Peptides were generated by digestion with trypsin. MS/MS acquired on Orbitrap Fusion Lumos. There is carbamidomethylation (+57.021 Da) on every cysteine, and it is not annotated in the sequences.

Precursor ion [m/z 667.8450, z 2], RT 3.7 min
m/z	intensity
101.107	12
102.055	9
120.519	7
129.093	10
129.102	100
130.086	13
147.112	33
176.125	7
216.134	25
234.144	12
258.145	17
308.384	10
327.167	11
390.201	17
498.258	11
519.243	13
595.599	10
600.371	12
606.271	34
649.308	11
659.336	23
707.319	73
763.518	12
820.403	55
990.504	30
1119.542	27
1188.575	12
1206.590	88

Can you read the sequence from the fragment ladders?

A precursor at m/z 667.8450 with charge 2+ means a neutral mass of 1333.675 Da.

Beginning at water plus a proton (19.018), read the y ions from the C-terminus:
y1 147.112: +128.094 = K
y3 390.201: +243.089 = a gap, perhaps D + Q, or E + N, or G + W
y4 519.243: +129.042 = E
y5 606.271: +87.028 = S
y6 707.319: +101.048 = T
y7 820.403: +113.084 = L/I
y9 990.504: +170.101 = a gap, perhaps A + V, or G + L/I
y10 1119.542: +129.038 = E
y11 1206.590: +87.048 = S
Going from the last y ion to the whole peptide (MH+): 128.09 = K

In the b series, reading runs from the N-terminus and begins at a proton (1.007):
b2 216.134: +215.127 = a gap, perhaps K + S
b ion 1188.575: +972.441 = an unresolved gap
From the end of the b ladder to the whole peptide (MH+, less water): 128.10 = K

That gives KSE[170.101 Da]LTSE[243.089 Da]K; these steps do not settle the rest. Mass does not tell L from I, so L stands for either.

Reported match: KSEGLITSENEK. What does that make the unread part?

170.101 Da is GL, whose residues add up to 170.106.
243.089 Da is NE, whose residues add up to 243.086.
Calculated mass 1333.673 Da; observed 1333.675 Da.

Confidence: 99%
Marked peaks: 129.10: y1-H2O, 1206.59: y11, 707.32: y6, 820.40: y7, 606.27: y5, 147.11: y1, 990.50: y9, 1119.54: y10, 216.13: b2, 659.34: precursor-NH3++, 258.15: y2-H2O, 390.20: y3, 130.09: y1-NH3, 519.24: y4, 1188.58: b11, 101.11: a1, 327.17: b3-H2O, 498.26: b5-NH3, 102.06: imm(E)